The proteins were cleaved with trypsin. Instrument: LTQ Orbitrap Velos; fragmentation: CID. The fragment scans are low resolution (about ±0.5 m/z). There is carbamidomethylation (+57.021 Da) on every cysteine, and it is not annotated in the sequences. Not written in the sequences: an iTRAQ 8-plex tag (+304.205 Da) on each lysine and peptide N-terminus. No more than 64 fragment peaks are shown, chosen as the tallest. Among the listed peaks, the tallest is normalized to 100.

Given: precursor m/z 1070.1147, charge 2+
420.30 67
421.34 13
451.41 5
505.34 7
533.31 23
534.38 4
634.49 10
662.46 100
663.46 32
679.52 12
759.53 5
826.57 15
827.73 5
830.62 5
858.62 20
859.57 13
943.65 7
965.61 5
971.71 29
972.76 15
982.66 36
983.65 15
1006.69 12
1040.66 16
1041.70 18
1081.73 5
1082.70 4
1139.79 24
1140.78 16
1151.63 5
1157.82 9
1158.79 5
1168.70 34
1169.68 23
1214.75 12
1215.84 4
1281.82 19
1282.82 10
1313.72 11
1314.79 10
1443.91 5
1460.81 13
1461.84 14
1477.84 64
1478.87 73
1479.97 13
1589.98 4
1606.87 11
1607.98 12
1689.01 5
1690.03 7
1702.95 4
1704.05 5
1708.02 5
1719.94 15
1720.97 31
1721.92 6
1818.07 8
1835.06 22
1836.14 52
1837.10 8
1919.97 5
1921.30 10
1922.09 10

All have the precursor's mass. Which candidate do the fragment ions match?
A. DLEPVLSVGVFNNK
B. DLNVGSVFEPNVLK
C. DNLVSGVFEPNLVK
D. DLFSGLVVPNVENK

A, sequence DLEPVLSVGVFNNK.

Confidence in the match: confident, 99%
Fragment matches: 662.46 = b3, 1478.87 = y11 iso1, 420.30 = b1, 1477.84 = y11, 982.66 = y6, 1168.70 = y8, 663.46 = b3 iso1, 971.71 = b6, 1139.79 = b8-H2O, 1169.68 = y8 iso1, 533.31 = b2, 858.62 = b5, 1281.82 = y9, 1140.78 = b8-H2O iso1, 1040.66 = b7-H2O, 972.76 = b6 iso1, 983.65 = y6 iso1, 1719.94 = y13, 826.57 = y4, 1461.84 = b11 iso1, 859.57 = b5 iso1, 421.34 = b1 iso1, 1460.81 = b11, 1214.75 = b9, 1607.98 = y12 iso1, 679.52 = y3, 1606.87 = y12, 1313.72 = b10, 1282.82 = y9 iso1, 634.49 = a3, 1314.79 = b10 iso1, 1157.82 = b8, 505.34 = a2, 943.65 = a6, 451.41 = y1, 827.73 = y4 iso1, 1704.05 = y13-NH3 iso1, 759.53 = b4, 1158.79 = b8 iso1, 1151.63 = y8-NH3, 1443.91 = b11-NH3, 1081.73 = y7, 1689.01 = b13, 965.61 = y6-NH3, 830.62 = a5, 534.38 = b2 iso1, 1215.84 = b9 iso1, 1589.98 = y12-NH3, 1702.95 = y13-NH3